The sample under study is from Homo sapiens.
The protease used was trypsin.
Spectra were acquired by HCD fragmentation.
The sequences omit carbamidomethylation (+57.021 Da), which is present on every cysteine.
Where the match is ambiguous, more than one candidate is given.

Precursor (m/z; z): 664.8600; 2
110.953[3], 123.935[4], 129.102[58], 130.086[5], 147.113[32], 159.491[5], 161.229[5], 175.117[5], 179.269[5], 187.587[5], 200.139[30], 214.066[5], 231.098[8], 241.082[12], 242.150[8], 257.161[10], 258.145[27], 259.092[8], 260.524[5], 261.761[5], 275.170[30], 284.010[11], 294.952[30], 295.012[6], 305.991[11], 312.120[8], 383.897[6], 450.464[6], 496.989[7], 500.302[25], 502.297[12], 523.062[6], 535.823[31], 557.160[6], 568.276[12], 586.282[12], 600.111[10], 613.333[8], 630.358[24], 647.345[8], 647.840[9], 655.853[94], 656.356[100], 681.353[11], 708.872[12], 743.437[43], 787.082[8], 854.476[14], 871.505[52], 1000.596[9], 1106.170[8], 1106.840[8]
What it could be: {"EEAKQIQNLQK": "99%"}
Modifications: none
Formula: C56H97N17O20
Explained intensity: 76%
Protein match: cAMP-dependent protein kinase type I-alpha regulatory subunit (PRKAR1A, P10644)
Residues: 60-70
Protein's organism: Homo sapiens
Measured neutral mass: 1327.705 Da
Fragment ions: 656.356 parent-NH3++; 655.853 parent-H2O++; 129.102 y1-H2O+; 871.505 y7+; 743.437 y6+; 147.113 y1+; 535.823 y9++; 200.139 int(AK); 275.170 y2+; 258.145 y2-NH3+; 500.302 y8++; 630.358 y5+; 854.476 y7-NH3+; 241.082 b2-H2O+; 502.297 y4+; 586.282 b5+; 568.276 b5-H2O+; 681.353 b6-H2O+; 257.161 y2-H2O+; 242.150 int(QI); 312.120 b3-H2O+; 259.092 b2+; 613.333 y5-NH3+; 231.098 a2+; 130.086 y1-NH3+